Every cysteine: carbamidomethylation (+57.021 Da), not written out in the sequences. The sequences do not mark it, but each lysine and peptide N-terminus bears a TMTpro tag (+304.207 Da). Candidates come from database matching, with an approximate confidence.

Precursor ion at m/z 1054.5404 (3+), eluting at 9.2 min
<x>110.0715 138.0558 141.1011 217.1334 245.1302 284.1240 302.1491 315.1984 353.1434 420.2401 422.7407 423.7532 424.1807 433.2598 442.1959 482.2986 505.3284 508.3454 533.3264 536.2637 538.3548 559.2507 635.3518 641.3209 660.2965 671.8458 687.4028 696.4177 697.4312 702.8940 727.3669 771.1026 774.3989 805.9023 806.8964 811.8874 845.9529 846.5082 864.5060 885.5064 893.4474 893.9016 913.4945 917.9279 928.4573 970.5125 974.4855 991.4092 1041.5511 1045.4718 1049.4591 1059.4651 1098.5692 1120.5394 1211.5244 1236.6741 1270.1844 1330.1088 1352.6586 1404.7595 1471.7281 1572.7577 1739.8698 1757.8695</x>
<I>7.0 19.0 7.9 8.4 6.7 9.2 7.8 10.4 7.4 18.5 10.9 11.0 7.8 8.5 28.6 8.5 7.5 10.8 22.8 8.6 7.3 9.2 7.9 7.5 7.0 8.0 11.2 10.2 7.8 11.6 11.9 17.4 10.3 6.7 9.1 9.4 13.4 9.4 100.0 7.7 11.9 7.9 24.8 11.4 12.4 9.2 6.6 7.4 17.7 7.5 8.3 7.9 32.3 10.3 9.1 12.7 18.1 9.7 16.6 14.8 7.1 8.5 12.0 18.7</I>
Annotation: 217.1334 [PF-CO internal], 245.1302 [PF internal], 284.1240 [GPE internal], 302.1491 [GPF internal], 420.2401 [b1], 423.7532 [y6-H2O^2+], 442.1959 [PADSA internal], 482.2986 [y7^2+], 505.3284 [a2], 508.3454 [y2], 533.3264 [b2], 660.2965 [PFEASQ internal], 687.4028 [b4], 696.4177 [y4], 702.8940 [y12^2+], 845.9529 [y15^2+], 846.5082 [y6-H2O], 864.5060 [y6], 913.4945 [b6], 970.5125 [b7], 1041.5511 [b8], 1098.5692 [b9], 1236.6741 [y10], 1404.7595 [y12], 1471.7281 [b12], 1739.8698 [b15-H2O], 1757.8695 [b15]
Peptide candidates:
* DLPGPEGAGPFEASQPADSAVPATSGK - 0.99
Elemental formula: C126[13C]14H219N31[15N]4O47
Precursor mass error: -5.7 ppm
Order taken from the database: P3-G4, P5-E6, P10-E12, A13-Q15, P16-A17, D18-A20, P22-A23, T24-S25, G26-K27

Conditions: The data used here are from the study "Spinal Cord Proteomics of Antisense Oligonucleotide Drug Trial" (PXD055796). The sample under study is from Homo sapiens. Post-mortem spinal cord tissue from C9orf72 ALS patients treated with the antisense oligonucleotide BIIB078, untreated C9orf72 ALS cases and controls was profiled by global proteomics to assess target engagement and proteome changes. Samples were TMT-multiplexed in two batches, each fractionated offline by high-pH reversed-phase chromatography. The sample: run type: fraction series; material: spinal cord tissue; extract: high-pH reversed-phase peptide fraction; fraction: 60. Enzyme: trypsin. Peptides were fragmented with HCD and the spectra were recorded on Orbitrap Astral.